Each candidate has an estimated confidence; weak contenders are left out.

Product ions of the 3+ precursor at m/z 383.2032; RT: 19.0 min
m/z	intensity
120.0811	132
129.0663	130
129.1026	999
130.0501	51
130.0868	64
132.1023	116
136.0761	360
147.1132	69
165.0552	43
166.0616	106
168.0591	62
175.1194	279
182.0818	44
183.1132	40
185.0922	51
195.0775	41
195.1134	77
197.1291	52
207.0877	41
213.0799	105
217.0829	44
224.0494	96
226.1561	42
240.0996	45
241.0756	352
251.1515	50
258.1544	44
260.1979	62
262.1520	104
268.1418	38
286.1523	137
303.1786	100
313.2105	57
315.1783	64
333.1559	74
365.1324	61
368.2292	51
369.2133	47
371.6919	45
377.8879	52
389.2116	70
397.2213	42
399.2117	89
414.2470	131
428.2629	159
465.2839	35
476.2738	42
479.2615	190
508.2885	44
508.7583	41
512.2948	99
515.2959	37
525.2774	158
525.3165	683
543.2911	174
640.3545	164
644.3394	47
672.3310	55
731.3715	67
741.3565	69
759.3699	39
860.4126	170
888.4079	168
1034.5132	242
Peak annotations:
y1	132.1023
a2	258.1544
y2	260.1979
b2-H2O	268.1418
b2	286.1523
b3-NH3	397.2213
b3	414.2470
y4	476.2738
b8 2+	508.7583
a4	515.2959
b4-H2O	525.2774
b4	543.2911
a5	644.3394
b5	672.3310
a6	731.3715
b6-H2O	741.3565
b6	759.3699
a7	860.4126
b7	888.4079
Top hit: REKEESEKL, 99%
Theoretical neutral mass: 1146.5881 Da | Precursor error: -0.3 ppm | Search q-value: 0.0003 | Neutral mass: 1146.588 Da

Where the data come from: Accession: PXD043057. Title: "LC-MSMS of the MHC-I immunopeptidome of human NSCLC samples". The sample was sourced from Homo sapiens. Sample conditions: material: lung tumor tissue; clinical group: non-small cell lung carcinoma; extract: MHC class I immunoprecipitation (W6/32), eluted peptides. Digestion: none; peptides measured without protease treatment. Data were collected on orbitrap.